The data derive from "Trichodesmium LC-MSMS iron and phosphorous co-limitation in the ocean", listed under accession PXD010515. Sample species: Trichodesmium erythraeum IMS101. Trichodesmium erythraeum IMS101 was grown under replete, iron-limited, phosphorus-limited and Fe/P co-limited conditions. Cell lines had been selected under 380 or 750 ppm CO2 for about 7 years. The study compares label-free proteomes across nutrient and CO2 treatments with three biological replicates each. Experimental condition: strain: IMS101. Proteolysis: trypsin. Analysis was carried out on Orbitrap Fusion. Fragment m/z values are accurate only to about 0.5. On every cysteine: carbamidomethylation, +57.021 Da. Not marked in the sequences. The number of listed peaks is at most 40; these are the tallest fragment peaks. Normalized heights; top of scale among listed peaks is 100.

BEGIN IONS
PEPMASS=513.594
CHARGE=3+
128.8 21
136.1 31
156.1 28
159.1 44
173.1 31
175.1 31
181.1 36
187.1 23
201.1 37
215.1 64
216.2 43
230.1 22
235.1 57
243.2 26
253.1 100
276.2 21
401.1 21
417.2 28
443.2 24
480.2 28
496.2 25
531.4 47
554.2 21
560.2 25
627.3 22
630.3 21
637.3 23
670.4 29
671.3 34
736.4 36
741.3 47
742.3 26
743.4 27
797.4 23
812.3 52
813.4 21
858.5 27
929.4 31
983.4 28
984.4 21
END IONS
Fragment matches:
  276.2 y2
  670.4 y6
  741.3 y7
  983.4 y9
  243.2 b2
  443.2 b4
  215.1 a2
  742.3 y7 M+1
  984.4 y9 M+1
Top candidate: IEAEIEIAHADAEK 90%
Formula: C66H107N17O25 | Calculated monoisotopic mass: 1537.7624 Da | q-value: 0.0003 | Protein: Band 7 protein (Tery_0313, Q119N5) | Location: 234-247 | Organism: Trichodesmium erythraeum | Residues the ladder does not order: I1-E2, A3-E4, E6-I7, H9-A12, E13-K14